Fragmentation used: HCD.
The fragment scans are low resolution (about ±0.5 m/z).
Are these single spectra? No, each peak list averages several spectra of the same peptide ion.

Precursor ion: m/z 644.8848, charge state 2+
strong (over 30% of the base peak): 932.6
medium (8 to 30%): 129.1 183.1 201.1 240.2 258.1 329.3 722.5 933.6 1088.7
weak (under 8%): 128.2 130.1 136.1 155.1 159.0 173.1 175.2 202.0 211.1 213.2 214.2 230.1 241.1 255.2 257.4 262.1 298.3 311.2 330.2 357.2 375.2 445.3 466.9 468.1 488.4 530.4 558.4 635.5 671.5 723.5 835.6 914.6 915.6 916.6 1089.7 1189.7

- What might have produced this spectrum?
  VTGVPISFLLSR (99%)

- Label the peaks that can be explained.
  a2 173.1
y1 175.2
b2-H2O 183.1
b2 201.1
a3 230.1
b3-H2O 240.2
b3 258.1
a4 329.3
y8 2+ 466.9
y4 488.4
y5 635.5
y6 722.5
y6 isotope 723.5
y7 835.6
y8 932.6
y8 isotope 933.6
y10 1088.7
y10 isotope 1089.7

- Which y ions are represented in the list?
  y1, y4, y5, y6, y7, y8 and y10.

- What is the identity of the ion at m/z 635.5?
  The peak at m/z 635.5 belongs to y5, i.e. the last 5 residues (FLLSR), charge 1+.

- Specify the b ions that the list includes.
  b2 and b3.